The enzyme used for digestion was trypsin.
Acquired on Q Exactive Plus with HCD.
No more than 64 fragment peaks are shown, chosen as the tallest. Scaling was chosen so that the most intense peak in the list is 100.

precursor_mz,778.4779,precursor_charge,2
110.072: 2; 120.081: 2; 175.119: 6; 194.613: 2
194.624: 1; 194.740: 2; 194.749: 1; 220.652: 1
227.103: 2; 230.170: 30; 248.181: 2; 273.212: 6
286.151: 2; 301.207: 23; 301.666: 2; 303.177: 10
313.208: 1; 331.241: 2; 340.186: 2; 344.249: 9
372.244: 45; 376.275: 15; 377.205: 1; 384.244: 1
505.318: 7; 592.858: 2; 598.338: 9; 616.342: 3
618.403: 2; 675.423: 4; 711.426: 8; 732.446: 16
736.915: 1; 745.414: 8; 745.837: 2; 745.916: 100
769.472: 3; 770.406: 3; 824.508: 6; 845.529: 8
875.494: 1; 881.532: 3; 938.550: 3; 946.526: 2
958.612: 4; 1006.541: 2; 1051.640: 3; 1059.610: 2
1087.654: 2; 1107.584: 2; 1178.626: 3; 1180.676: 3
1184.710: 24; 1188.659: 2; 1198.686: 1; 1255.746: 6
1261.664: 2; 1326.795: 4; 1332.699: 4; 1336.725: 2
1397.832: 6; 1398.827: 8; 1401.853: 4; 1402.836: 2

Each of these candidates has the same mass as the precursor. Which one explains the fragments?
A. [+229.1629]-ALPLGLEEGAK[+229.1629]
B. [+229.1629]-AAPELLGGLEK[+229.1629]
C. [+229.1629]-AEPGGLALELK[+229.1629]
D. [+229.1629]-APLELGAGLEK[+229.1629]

Candidate B: [+229.1629]-AAPELLGGLEK[+229.1629].

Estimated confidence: firm, 99%
Identified fragments: 376.275 [y1 +K[+229.1629]], 505.318 [y2 +E], 618.403 [y3 +L], 675.423 [y4 +G], 732.446 [y5 +G], 845.529 [y6 +L], 958.612 [y7 +L], 1087.654 [y8 +E], 1184.710 [y9 +P], 592.858 [y9++], 1255.746 [y10 +A], 301.207 [b1 +[+229.1629]-A], 372.244 [b2 +A], 598.338 [b4 +PE], 711.426 [b5 +L], 824.508 [b6 +L], 881.532 [b7 +G], 938.550 [b8 +G], 1051.640 [b9 +L], 1180.676 [b10 +E], 273.212 [a1], 344.249 [a2], 769.472 [p-H2O++], 227.103 [int. PE], 340.186 [int. PEL], 230.170 [whole tag]